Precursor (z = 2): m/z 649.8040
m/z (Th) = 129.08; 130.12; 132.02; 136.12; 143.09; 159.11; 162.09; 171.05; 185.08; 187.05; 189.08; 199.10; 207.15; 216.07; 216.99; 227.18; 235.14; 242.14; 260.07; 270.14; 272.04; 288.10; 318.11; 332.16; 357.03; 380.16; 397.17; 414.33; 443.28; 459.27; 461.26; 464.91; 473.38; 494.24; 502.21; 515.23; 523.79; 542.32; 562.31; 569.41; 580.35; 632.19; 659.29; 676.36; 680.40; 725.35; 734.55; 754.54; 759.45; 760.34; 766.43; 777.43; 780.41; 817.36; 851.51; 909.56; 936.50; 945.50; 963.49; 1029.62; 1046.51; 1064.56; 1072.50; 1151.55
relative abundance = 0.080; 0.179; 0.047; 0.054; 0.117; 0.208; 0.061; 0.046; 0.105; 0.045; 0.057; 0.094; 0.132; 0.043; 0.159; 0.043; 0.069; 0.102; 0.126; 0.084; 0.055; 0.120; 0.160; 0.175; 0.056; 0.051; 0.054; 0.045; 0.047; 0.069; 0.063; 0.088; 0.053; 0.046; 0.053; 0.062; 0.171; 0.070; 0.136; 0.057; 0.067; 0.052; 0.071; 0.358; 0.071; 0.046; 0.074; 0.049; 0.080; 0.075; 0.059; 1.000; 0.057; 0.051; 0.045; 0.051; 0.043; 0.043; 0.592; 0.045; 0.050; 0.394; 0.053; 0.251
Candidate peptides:
- FSTWTNTEFR(+10.01): almost certain
PTMs: a heavy SILAC label on R10
Calculated monoisotopic mass: 1297.5967 Da
Precursor mass error: -2.5 ppm
Share of listed intensity explained: 60%
Protein match: Epoxide hydrolase 1 (EPHX1, P07099)
Taxon: Homo sapiens
Precursor neutral mass: 1297.593 Da
What each peak is:
  185.08 y1
  332.16 y2
  461.26 y3
  562.31 y4
  676.36 y5
  777.43 y6
  963.49 y7
  1064.56 y8
  1151.55 y9
  235.14 b2
  443.28 y3-H2O
  659.29 y5-NH3
  759.45 y6-H2O
  945.50 y7-H2O
  1046.51 y8-H2O
  523.79 y8-H2O^2
  216.99 b2-H2O
  318.11 b3-H2O
  207.15 a2
  494.24 a4
  159.11 imm(W)

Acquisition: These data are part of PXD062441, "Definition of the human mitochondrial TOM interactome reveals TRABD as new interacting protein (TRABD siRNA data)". Sample: Homo sapiens. The study maps the human mitochondrial TOM complex interactome and identifies TRABD as a new interactor. In this dataset, HEK293 cells were treated with TRABD siRNA or non-targeting siRNA, SILAC labelled, and lysates were mixed to measure the effect of TRABD knockdown on the cellular proteome, in four biological replicates with a label switch. Experimental condition: strain: HEK293 Flp-In T-REx; material: whole cell lysate; medium: SILAC DMEM high glucose with 10% dialyzed FBS; time: 72 h after siRNA transfection; silac mix: TRABD siRNA versus non-targeting siRNA. Cleavage enzyme: trypsin. Which instrument and fragmentation? Orbitrap Ascend and HCD. MS2 resolution: low (0.5 m/z tolerance).